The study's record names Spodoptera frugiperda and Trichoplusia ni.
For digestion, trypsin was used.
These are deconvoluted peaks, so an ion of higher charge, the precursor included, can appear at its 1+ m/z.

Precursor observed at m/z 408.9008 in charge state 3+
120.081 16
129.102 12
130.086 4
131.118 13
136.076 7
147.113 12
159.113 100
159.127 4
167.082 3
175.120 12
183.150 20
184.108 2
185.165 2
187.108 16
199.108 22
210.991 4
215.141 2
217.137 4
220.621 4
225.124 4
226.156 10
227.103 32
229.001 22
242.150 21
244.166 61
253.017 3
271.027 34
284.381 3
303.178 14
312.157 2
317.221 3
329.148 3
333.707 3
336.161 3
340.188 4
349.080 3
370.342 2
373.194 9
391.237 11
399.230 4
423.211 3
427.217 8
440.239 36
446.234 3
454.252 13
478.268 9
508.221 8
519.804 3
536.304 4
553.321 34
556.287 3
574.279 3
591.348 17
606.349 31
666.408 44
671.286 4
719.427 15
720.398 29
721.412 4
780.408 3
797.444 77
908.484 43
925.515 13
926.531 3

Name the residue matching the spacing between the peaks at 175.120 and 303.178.
gap=128.058; residue=glutamine (Q); residue mass=128.059

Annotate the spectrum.
| m/z | ion |
|---|---|
| 159.113 | a2 |
| 175.120 | y1 |
| 187.108 | b2 |
| 220.621 | y3^2 |
| 242.150 | int. IQ |
| 303.178 | y2 |
| 333.707 | y5^2 |
| 373.194 | int. IQM |
| 399.230 | y6^2 |
| 423.211 | y3-NH3 |
| 440.239 | y3 |
| 519.804 | y8^2 |
| 536.304 | y4-NH3 |
| 553.321 | y4 |
| 666.408 | y5 |
| 780.408 | y6-NH3 |
| 797.444 | y6 |
| 908.484 | y7-NH3 |
| 925.515 | y7 |

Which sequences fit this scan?
SVIQMLLHQR
Certainty: 99%

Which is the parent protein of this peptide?
SFRICE_037696 (LOC118264171, A0A2H1X3J3, Spodoptera frugiperda), residues 99 to 108 (not unique: other genes encoding it, 1).

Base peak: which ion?
The ion at m/z 159.113 is a2, corresponding to the first 2 residues (SV), charge 1+, minus CO.

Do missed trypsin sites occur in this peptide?
There are none.